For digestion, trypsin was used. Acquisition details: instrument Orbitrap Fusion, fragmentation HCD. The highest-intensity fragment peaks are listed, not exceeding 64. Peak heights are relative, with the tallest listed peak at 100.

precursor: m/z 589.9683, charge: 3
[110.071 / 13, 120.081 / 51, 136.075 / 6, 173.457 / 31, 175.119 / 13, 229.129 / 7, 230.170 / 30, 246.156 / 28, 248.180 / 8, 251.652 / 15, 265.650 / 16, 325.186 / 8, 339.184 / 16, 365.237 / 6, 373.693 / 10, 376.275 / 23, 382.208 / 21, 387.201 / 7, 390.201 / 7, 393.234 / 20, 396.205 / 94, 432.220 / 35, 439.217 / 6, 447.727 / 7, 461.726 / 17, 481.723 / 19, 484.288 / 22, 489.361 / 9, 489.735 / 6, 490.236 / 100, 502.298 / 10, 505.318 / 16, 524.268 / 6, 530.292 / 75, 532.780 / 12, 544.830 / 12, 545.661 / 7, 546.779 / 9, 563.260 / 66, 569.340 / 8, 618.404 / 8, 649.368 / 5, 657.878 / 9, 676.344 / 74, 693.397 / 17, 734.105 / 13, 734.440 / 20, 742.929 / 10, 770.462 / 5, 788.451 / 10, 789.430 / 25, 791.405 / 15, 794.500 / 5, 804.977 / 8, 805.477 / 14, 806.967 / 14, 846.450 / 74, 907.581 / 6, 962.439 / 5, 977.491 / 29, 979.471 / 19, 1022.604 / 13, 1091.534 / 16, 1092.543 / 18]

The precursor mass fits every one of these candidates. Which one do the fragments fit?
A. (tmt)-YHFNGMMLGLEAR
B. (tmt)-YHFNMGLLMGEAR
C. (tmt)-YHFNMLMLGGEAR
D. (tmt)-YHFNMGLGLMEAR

Option: B; peptide: (tmt)-YHFNMGLLMGEAR. Matches among the b and y ions: 13 for A, 20 for B, 13 for C and 18 for D.

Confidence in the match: near certain
Ions assigned:
mz,ion
490.236,b6++
396.205,b4++
530.292,b2
846.450,y8
676.344,y6
563.260,y5
120.081,Imm-F
432.220,y4
230.170,intact tag
977.491,y9
246.156,y2
789.430,y7
393.234,b1
979.471,b6
481.723,b6-NH3++
1092.543,b7
461.726,b5++
265.650,b2++
339.184,b3++
1091.534,y10
791.405,b4
175.119,y1
110.071,Imm-H
502.298,a2
546.779,b7++
229.129,y2-NH3
387.201,b4-H2O++
136.075,Imm-Y
365.237,a1
649.368,a3
962.439,b6-NH3